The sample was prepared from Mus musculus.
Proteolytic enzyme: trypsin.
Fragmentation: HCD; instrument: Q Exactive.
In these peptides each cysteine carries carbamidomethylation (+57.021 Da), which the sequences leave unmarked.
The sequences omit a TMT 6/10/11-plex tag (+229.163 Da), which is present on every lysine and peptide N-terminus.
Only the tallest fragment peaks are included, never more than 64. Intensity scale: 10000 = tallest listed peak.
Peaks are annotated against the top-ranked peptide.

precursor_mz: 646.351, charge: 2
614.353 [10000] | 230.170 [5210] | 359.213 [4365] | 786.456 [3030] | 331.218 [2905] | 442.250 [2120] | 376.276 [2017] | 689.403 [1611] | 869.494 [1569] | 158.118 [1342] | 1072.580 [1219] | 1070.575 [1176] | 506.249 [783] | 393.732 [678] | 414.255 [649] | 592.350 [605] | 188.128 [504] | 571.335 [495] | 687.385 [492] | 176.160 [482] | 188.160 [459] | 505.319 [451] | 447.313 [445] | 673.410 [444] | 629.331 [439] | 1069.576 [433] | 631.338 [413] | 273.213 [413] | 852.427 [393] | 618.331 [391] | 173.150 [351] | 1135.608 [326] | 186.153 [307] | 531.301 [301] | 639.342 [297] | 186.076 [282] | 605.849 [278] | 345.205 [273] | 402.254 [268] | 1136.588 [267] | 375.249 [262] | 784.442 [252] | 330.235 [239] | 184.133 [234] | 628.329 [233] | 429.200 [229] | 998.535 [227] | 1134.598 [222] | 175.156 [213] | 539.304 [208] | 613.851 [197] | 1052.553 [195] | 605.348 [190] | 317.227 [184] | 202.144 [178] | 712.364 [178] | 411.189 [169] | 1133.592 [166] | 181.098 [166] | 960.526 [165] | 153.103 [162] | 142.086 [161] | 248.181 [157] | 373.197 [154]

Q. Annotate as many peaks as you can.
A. [(230.170, "tag ion"), (331.218, "a1"), (345.205, "y4^2"), (359.213, "b1"), (376.276, "y1"), (393.732, "y5^2"), (411.189, "internal PPSE"), (442.250, "b2-CH4SO"), (505.319, "y2"), (506.249, "b2"), (539.304, "b3-CH4SO"), (592.350, "y3"), (614.353, "p-CH4SO^2"), (689.403, "y4"), (786.456, "y5"), (852.427, "b6-CH4SO"), (869.494, "y6-CH4SO")]

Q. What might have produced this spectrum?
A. EM[+15.9949]PPSEK
Certainty: high, 99%
Likely also present: TAESPEAK, 2+, precursor 645.87. Ions: b2 402.254, y2 447.313, b3 531.301, b4 618.331, y4 673.410, y7 960.526